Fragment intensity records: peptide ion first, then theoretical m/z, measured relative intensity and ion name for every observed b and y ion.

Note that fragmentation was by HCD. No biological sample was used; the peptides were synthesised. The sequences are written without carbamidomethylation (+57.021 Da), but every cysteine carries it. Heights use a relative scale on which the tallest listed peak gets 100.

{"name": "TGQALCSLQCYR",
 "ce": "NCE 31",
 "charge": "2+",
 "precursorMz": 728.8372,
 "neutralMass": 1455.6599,
 "productMz": [159.076,175.119,287.135,338.182,358.172,471.256,493.713,498.213,550.255,626.271,631.287,718.319,739.356,826.388,959.461,986.418,1099.502,1119.492,1170.539,1298.598],
 "rel": [25,30,60,10,48,14,3,25,1,29,2,2,17,47,1,100,57,1,41,1],
 "label": ["b2","y1","b3","y2","b4","b5","y7^2","y3","y8^2","y4","b6","b7","y5","y6","b9","y7","y8","b10","y9","y10"]}

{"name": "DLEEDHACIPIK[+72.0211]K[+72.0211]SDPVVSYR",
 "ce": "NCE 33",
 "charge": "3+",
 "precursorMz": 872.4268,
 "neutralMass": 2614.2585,
 "productMz": [175.119,229.118,338.182,358.161,360.706,425.214,524.283,623.351,661.851,720.404,739.289,766.920,810.326,835.431,922.463,1122.579,1322.695,1435.779,1532.832],
 "rel": [9,24,5,2,6,17,8,3,5,100,8,7,17,14,43,35,20,3,2],
 "label": ["y1","b2","y2","b3","y6^2","y3","y4","y5","y10^2","y6","b6","y12^2","b7","y7","y8","y9","y10","y11","y12"]}

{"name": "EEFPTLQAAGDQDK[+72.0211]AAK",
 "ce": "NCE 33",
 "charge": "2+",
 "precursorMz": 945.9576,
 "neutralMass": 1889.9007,
 "productMz": [147.113,218.150,259.092,289.187,406.161,489.303,604.261,604.330,717.345,732.389,743.381,816.915,845.404,847.416,904.437,975.474,1046.511,1159.527,1174.570,1287.654,1388.702,1485.754],
 "rel": [11,15,53,18,11,29,3,11,5,24,25,10,3,14,68,73,100,7,35,28,19,28],
 "label": ["y1","y2","b2","y3","b3","y4","b5","y5","b6","y6","y14^2","y15^2","b7","y7","y8","y9","y10","b11","y11","y12","y13","y14"]}

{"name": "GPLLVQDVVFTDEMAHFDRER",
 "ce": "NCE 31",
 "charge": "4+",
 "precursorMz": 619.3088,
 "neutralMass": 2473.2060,
 "productMz": [155.081,175.119,268.166,287.144,381.250,430.212,460.263,480.318,531.251,595.772,653.286,703.810,723.404,777.344,822.472,826.878,859.417,876.412,921.540,997.955,1007.983,1150.554],
 "rel": [52,76,30,33,12,8,17,25,37,15,29,100,9,50,17,39,3,13,5,3,6,7],
 "label": ["b2","y1","b3","y6^3","b4","y6^2","y3","b5","y8^2","y9^2","y10^2","y11^2","b7","y12^2","b8","y13^2","y6","y14^2","b9","y16^2","b18^2","b20^2"]}

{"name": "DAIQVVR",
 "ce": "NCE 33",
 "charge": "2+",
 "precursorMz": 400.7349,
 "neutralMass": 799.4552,
 "productMz": [175.119,187.071,274.187,300.155,307.703,373.256,501.314,614.398,685.436],
 "rel": [45,30,12,4,1,40,100,37,1],
 "label": ["y1","b2","y2","b3","y5^2","y3","y4","y5","y6"]}

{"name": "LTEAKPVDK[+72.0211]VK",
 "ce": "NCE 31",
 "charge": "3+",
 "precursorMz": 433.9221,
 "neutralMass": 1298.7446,
 "productMz": [147.113,215.139,246.181,379.226,415.219,443.274,446.297,478.792,543.314,561.324,577.327,593.838,640.366,660.393,739.435,757.445,885.540,956.578,1085.620],
 "rel": [19,12,5,9,3,12,10,8,14,5,1,54,1,3,1,100,6,5,1],
 "label": ["y1","b2","y2","y6^2","b4","y7^2","y3","y8^2","b5","y4","b10^2","y10^2","b6","y5","b7","y6","y7","y8","y9"]}

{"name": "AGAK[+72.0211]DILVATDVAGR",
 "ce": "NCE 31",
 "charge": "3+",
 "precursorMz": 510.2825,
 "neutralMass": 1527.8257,
 "productMz": [129.066,175.119,201.627,232.140,258.127,303.178,314.669,400.219,402.246,451.259,456.263,515.246,517.273,618.321,628.330,689.358,741.414,788.426,840.483,901.510,911.520,1127.594],
 "rel": [2,82,4,21,13,38,3,14,68,16,1,23,56,67,51,100,68,30,13,4,4,9],
 "label": ["b2","y1","y4^2","y2","b5^2","y3","b6^2","b4","y4","y9^2","b9^2","b5","y5","y6","b6","y7","b7","y8","b8","y9","b9","b11"]}

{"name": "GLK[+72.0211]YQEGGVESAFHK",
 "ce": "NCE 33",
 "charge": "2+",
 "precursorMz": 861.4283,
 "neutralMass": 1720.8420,
 "productMz": [147.113,171.113,284.172,371.229,431.240,502.277,589.309,676.318,718.352,776.376,788.376,817.420,874.442,905.436,931.463,1060.506,1188.564,1220.579,1351.628,1551.744],
 "rel": [15,14,30,100,14,3,20,3,13,6,7,6,16,3,51,43,21,3,59,6],
 "label": ["y1","b2","y2","b3","y3","y4","y5","y12^2","y6","y13^2","b14^2","y7","y8","b8","y9","y10","y11","b11","y12","y13"]}

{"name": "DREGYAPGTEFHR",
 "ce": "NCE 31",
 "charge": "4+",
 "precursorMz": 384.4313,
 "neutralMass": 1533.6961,
 "productMz": [156.593,175.119,229.603,230.127,281.808,311.135,312.178,345.172,346.654,373.683,401.178,422.209,457.728,458.199,459.246,588.289,621.263,689.337,692.300,746.358],
 "rel": [3,60,2,2,64,1,12,2,2,18,3,100,8,14,14,13,58,13,23,34],
 "label": ["y2^2","y1","b4^2","y3^2","y7^3","b5^2","y2","y5^2","b6^2","y6^2","b3","y7^2","y8^2","b4","y3","y4","b5","y5","b6","y6"]}

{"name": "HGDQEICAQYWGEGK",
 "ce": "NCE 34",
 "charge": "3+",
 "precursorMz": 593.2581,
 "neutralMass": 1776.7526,
 "productMz": [147.113,167.092,195.088,204.134,219.590,284.112,288.642,310.115,333.177,340.654,370.174,390.198,420.669,438.173,456.187,520.217,549.737,567.216,576.278,601.748,606.279,680.300,694.788,739.341,840.331,867.400,911.368,938.437,1039.426,1098.467,1202.490,1211.551],
 "rel": [5,1,6,20,1,4,1,8,6,4,1,36,1,25,1,1,1,100,35,1,1,43,1,31,12,11,7,19,10,15,2,1],
 "label": ["y1","y3^2","b2","y2","b4^2","b5^2","y5^2","b3","y3","b6^2","y6^2","y4","b7^2","b4","b8^2","b9^2","y9^2","b5","y5","b10^2","y10^2","b6","b11^2","y6","b7","y7","b8","y8","b9","y9","b10","y10"]}